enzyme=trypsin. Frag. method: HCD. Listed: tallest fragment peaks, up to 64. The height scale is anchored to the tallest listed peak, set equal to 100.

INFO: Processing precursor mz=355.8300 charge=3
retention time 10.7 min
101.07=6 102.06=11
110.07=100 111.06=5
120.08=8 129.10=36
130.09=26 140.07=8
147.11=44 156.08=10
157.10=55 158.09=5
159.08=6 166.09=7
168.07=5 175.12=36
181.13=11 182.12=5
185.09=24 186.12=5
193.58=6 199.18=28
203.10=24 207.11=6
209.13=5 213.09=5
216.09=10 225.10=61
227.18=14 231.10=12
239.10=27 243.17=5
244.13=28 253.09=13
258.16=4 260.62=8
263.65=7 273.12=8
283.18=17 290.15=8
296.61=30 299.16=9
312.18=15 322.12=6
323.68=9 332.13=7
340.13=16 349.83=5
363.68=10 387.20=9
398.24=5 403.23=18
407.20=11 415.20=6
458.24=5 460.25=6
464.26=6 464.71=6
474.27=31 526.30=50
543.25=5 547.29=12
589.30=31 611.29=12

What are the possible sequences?
HN(deam)SHDALDR (prob. 99%)

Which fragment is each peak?
| m/z | ion |
|---|---|
| 110.07 | imm(H) |
| 158.09 | y1-NH3 |
| 175.12 | y1 |
| 225.10 | a2 |
| 239.10 | b4++ |
| 253.09 | b2 |
| 273.12 | y2-NH3 |
| 290.15 | y2 |
| 296.61 | b5++ |
| 322.12 | b3-H2O |
| 332.13 | b6++ |
| 340.13 | b3 |
| 349.83 | p-H2O+++ |
| 363.68 | y6++ |
| 403.23 | y3 |
| 407.20 | y7++ |
| 464.71 | y8++ |
| 474.27 | y4 |
| 589.30 | y5 |

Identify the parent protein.
Sciellin (SCEL, O95171), residues 66 to 74.

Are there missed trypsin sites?
Missed sites: 0.

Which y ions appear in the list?
y1, y2, y3, y4, y5, y6, y7 and y8.

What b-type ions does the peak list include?
b2, b3, b4, b5 and b6.